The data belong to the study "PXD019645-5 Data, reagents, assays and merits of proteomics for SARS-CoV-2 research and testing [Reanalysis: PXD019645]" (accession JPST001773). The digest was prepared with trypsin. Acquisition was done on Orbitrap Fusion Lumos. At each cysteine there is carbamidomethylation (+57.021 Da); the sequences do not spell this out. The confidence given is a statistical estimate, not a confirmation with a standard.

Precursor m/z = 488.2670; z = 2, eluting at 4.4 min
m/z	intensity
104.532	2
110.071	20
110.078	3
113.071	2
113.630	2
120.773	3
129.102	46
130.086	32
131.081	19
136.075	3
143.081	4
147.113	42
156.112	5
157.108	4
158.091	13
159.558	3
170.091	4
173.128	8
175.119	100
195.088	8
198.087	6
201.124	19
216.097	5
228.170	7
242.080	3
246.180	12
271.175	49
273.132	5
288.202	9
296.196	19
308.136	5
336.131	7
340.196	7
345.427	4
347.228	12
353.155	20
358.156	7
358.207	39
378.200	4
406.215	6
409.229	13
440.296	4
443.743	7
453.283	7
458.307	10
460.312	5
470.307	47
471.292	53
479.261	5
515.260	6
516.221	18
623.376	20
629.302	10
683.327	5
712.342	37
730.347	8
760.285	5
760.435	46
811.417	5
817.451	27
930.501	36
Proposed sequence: QSHYLTVK
ID confidence: likely
Alternative assignments: QSYHLTVK, long shot
These differ by one swap of neighbours.
Labelled peaks (best match): Imm-H = 110.071; y1-H2O = 129.102; y1-NH3 = 130.086; Imm-Y = 136.075; y1 = 147.113; b2-H2O = 198.087; b2 = 216.097; y2-H2O = 228.170; y2 = 246.180; b3-NH3 = 336.131; y3 = 347.228; b3 = 353.155; YLT internal = 378.200; y4 = 460.312; precursor-H2O²⁺ = 479.261; HYLT internal = 515.260; b4 = 516.221; y5 = 623.376; b5 = 629.302; b6-H2O = 712.342; b6 = 730.347; y6 = 760.435; b7-H2O = 811.417